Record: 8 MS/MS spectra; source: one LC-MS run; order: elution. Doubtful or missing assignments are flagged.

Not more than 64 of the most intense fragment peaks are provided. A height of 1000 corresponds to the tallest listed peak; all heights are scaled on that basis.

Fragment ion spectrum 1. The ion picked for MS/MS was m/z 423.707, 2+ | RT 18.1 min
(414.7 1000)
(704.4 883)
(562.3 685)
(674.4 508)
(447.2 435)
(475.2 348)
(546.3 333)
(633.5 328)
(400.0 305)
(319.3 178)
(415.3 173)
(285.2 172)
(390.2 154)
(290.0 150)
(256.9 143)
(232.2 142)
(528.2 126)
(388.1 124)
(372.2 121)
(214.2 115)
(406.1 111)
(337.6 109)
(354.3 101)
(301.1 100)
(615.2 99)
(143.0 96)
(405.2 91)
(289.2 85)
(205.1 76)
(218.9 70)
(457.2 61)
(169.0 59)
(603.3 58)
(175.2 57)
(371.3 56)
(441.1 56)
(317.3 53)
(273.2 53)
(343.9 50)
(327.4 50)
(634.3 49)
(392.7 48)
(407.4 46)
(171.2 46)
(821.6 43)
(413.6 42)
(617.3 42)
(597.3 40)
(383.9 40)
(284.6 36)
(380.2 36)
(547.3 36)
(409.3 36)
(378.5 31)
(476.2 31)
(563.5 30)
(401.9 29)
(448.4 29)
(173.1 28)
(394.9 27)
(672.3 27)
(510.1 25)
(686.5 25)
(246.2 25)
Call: AAAASGEGGR [near certain, 99%]
Monoisotopic mass: 845.3991 Da
Peptide ends: one end was not made by the enzyme
Labelled peaks: 414.7 (precursor-H2O 2+); 704.4 (y8); 562.3 (y6); 475.2 (y5); 633.5 (y7); 285.2 (b4); 232.2 (y2); 388.1 (y9 2+); 372.2 (b5); 214.2 (b3); 615.2 (b8); 143.0 (b2); 289.2 (y3); 457.2 (y5-H2O); 175.2 (y1); 597.3 (b8-H2O); 476.2 (y5 M+1); 563.5 (y6 M+1); 672.3 (b9)

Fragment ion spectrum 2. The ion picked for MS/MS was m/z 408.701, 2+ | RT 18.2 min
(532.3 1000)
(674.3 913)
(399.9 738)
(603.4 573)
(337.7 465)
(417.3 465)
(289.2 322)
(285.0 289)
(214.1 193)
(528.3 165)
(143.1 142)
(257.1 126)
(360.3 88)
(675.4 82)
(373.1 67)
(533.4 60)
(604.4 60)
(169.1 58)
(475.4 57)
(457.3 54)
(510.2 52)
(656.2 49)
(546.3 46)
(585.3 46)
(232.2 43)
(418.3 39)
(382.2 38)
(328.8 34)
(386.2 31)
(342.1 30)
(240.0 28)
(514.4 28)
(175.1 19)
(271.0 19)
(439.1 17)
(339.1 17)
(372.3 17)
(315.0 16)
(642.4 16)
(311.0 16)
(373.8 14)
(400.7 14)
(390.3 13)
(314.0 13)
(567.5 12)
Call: AAAADGAGGR [near certain, 99%]
Monoisotopic mass: 815.3886 Da
Peptide ends: one end was not made by the enzyme
Labelled peaks: 532.3 (y6); 674.3 (y8); 399.9 (precursor-H2O 2+); 603.4 (y7); 337.7 (y8 2+); 417.3 (y5); 289.2 (y3); 285.0 (b4); 214.1 (b3); 528.3 (b7); 143.1 (b2); 257.1 (a4); 360.3 (y4); 675.4 (y8 M+1); 533.4 (y6 M+1); 604.4 (y7 M+1); 457.3 (b6); 232.2 (y2); 418.3 (y5 M+1); 382.2 (b5-H2O); 514.4 (y6-H2O); 175.1 (y1)

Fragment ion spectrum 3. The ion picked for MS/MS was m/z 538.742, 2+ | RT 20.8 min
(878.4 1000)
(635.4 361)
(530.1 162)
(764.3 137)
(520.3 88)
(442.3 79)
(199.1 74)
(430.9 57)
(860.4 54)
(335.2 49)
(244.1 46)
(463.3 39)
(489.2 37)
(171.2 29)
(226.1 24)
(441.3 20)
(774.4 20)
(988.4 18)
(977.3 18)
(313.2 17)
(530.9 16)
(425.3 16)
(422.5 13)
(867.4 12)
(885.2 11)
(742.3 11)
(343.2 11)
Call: VVNEN[Deamidated]GQC[Carbamidomethyl]R [near certain, 99%]
Monoisotopic mass: 1075.4717 Da
Labelled peaks: 878.4 (y7); 635.4 (y5); 530.1 (precursor-H2O 2+); 764.3 (y6); 520.3 (y4); 442.3 (b4); 199.1 (b2); 430.9 (y7-H2O 2+); 860.4 (y7-H2O); 335.2 (y2); 463.3 (y3); 489.2 (y8 2+); 171.2 (a2)

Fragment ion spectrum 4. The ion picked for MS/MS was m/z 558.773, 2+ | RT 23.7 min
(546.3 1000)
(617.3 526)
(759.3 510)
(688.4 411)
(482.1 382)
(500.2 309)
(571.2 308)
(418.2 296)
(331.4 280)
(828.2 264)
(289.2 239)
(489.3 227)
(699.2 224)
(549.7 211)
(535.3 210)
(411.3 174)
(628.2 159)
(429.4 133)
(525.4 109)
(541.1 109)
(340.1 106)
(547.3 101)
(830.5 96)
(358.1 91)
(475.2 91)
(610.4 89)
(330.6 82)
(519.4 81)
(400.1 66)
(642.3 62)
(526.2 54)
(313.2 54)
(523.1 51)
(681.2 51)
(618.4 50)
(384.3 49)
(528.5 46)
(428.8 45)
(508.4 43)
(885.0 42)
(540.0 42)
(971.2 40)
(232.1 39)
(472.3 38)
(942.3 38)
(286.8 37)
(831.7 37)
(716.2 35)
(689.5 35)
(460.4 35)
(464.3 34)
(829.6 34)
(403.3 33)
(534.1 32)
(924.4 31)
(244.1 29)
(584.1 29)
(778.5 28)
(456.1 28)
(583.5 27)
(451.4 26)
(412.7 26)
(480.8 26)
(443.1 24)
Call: SGAAAAAAGAEGGR [near certain, 99%]
Monoisotopic mass: 1115.5319 Da
Peptide ends: one end was not made by the enzyme
Labelled peaks: 546.3 (y6); 617.3 (y7); 759.3 (y9); 688.4 (y8); 482.1 (b7-H2O); 500.2 (b7); 571.2 (b8); 418.2 (y4); 828.2 (b11); 289.2 (y3); 489.3 (y5); 699.2 (b10); 549.7 (precursor-H2O 2+); 411.3 (b6-H2O); 628.2 (b9); 429.4 (b6); 340.1 (b5-H2O); 547.3 (y6 M+1); 830.5 (y10); 358.1 (b5); 610.4 (b9-H2O); 400.1 (y4-H2O); 681.2 (b10-H2O); 618.4 (y7 M+1); 232.1 (y2); 831.7 (y10 M+1); 689.5 (y8 M+1); 924.4 (b13-H2O)

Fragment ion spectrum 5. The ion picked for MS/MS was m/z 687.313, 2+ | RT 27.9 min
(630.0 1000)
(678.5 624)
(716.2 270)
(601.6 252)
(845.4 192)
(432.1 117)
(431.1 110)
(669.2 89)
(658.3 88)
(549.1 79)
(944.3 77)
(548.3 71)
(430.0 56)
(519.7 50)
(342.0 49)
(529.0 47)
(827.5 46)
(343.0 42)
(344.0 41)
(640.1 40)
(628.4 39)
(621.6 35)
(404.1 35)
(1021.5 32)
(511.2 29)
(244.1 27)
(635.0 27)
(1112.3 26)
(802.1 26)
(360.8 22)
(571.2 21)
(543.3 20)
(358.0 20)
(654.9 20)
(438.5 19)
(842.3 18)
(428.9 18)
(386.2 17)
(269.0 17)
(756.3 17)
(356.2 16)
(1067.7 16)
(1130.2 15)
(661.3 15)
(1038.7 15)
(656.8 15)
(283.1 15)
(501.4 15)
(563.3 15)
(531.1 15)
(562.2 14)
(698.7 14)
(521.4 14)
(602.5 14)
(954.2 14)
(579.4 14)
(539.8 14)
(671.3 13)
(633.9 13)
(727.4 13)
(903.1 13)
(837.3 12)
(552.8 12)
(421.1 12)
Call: N[Deamidated]GPC[Carbamidomethyl]VEPSKC[Carbamidomethyl]PK [near certain, 98%]
Monoisotopic mass: 1372.6115 Da
Labelled peaks: 630.0 (y11 2+); 678.5 (precursor-H2O 2+); 716.2 (y6); 601.6 (y10 2+); 845.4 (y7); 658.3 (b6); 944.3 (y8); 430.0 (b4); 529.0 (b5); 827.5 (y7-H2O); 640.1 (b6-H2O); 404.1 (y3); 511.2 (b5-H2O); 244.1 (y2); 1112.3 (b10-H2O)

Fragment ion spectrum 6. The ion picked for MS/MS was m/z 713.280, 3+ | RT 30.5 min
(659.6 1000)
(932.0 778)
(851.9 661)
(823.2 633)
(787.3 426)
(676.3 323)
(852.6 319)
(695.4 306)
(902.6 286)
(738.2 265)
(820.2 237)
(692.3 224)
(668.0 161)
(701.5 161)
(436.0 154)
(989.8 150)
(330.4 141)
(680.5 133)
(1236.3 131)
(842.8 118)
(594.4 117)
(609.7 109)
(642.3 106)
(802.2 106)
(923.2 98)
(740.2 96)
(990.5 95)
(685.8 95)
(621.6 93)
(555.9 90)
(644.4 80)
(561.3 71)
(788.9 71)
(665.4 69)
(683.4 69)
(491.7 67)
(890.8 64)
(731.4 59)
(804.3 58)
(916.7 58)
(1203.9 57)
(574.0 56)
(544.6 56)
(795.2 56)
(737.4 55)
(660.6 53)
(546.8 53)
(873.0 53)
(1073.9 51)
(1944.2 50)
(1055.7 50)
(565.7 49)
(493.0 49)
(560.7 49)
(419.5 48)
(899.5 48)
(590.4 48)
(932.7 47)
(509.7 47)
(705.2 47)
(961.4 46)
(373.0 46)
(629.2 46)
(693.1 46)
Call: C[Carbamidomethyl]DC[Carbamidomethyl]GGNRPM[Oxidation]GN[Deamidated]N[Deamidated]GAPC[Carbamidomethyl]NIR [toss-up, 40%] or C[Carbamidomethyl]DC[Carbamidomethyl]GGN[Deamidated]RPM[Oxidation]GNN[Deamidated]GAPC[Carbamidomethyl]NIR [toss-up, 40%] or C[Carbamidomethyl]DC[Carbamidomethyl]GGN[Deamidated]RP[Oxidation]MGNN[Deamidated]GAPC[Carbamidomethyl]NIR [long shot, 15%]
Positional isomers that this scan does not fully resolve.
Labelled peaks (best match): 659.6 (y12 2+); 932.0 (y17 2+); 851.9 (y16 2+); 823.2 (y15 2+); 787.3 (y7); 676.3 (b12 2+); 738.2 (y13 2+); 820.2 (b7); 436.0 (b3); 989.8 (y18 2+); 330.4 (y5 2+); 1236.3 (b11); 609.7 (b11-H2O 2+); 802.2 (b7-H2O); 740.2 (b14 2+); 621.6 (y17 3+); 561.3 (b10 2+); 788.9 (b15 2+); 916.7 (b17-H2O 2+); 493.0 (b4); 705.2 (b13 2+)

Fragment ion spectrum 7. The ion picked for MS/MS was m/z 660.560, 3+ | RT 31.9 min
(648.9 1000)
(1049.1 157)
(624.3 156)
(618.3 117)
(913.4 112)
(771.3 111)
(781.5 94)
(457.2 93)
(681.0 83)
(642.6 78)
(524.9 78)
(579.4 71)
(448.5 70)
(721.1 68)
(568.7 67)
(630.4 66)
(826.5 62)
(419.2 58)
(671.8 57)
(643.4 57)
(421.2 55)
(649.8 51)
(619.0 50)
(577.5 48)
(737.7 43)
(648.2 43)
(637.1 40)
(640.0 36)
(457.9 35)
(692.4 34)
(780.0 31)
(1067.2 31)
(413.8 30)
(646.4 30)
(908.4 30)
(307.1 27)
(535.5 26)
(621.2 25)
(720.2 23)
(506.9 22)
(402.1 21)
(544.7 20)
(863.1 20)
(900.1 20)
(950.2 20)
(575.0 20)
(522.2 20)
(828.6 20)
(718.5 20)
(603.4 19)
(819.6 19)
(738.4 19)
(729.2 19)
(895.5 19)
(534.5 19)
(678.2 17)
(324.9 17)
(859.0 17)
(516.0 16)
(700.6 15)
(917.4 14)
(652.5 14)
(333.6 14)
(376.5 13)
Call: C[Pyro-carbamidomethyl]DC[Carbamidomethyl]SNTC[Carbamidomethyl]SVSC[Carbamidomethyl]SGTNC[Carbamidomethyl]K [likely, 75%] or anything else [long shot, 25%]
Labelled peaks: 648.9 (b11-H2O 2+); 913.4 (y8); 771.3 (b14-H2O 2+); 781.5 (y14 2+); 457.2 (y8 2+); 681.0 (y12 2+); 579.4 (y5); 630.4 (y11 2+); 826.5 (y7); 419.2 (b3); 421.2 (y3); 307.1 (y2); 506.9 (y9 2+)

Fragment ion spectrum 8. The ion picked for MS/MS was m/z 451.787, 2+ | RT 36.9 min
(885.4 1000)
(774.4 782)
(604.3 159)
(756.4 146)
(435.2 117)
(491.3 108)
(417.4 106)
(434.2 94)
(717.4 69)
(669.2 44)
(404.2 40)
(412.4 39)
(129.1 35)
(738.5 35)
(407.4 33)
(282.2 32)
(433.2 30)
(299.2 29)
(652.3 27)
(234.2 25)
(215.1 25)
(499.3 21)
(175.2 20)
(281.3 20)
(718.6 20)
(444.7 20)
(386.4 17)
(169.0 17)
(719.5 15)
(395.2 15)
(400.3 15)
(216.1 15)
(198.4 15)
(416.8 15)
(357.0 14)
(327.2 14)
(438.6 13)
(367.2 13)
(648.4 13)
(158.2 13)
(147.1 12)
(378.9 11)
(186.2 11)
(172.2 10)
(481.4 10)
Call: KGILQ[Deamidated]KSK [very likely, 85%] or anything else [long shot, 15%]
Monoisotopic mass: 901.5597 Da
Labelled peaks: 774.4 (y7); 604.3 (y5); 756.4 (b7); 491.3 (y4); 717.4 (y6); 412.4 (b4); 129.1 (y1-H2O); 738.5 (b7-H2O); 282.2 (b3-NH3); 299.2 (b3); 652.3 (b6-NH3); 234.2 (y2); 147.1 (y1)

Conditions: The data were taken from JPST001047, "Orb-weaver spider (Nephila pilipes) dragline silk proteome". The analysed material came from Nephila pilipes. Sample conditions: material: dragline silk. Protein cleavage by trypsin. The experiment used LTQ Orbitrap as its mass spectrometer. The fragment scans are low resolution (about ±0.5 m/z).